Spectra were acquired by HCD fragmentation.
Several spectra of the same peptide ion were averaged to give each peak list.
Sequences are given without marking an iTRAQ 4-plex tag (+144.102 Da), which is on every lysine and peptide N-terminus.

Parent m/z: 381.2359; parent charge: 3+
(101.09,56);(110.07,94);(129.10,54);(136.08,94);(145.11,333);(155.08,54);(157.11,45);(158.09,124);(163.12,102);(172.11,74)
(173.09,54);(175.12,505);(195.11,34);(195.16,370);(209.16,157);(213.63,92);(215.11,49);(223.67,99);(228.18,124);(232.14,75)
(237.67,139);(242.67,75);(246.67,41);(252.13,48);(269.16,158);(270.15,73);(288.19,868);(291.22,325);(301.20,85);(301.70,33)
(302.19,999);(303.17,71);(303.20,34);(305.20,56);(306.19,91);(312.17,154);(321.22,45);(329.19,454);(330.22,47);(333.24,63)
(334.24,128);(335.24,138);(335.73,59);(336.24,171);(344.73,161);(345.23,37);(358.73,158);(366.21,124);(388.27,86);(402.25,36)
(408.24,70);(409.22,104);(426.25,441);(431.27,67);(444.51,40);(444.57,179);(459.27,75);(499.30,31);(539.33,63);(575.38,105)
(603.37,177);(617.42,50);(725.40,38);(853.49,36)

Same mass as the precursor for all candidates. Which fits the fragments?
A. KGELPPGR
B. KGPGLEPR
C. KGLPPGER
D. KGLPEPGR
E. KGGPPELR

KGELPPGR (A). Ion matches (b and y): 12 for A, 4 for B, 4 for C, 6 for D and 5 for E.

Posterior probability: 0.99
Fragment ions: 175.12 is y1, 232.14 is y2, 329.19 is y3, 426.25 is y4, 213.63 is y4++, 539.33 is y5, 725.40 is y7, 209.16 is b1++, 237.67 is b2++, 603.37 is b3, 302.19 is b3++, 358.73 is b4++, 157.11 is y1-H2O, 158.09 is y1-NH3, 215.11 is y2-NH3, 312.17 is y3-NH3, 408.24 is y4-H2O, 409.22 is y4-NH3, 575.38 is a3, 155.08 is int(PG), 195.11 is int(PP), 252.13 is int(PPG), 145.11 is cleaved tag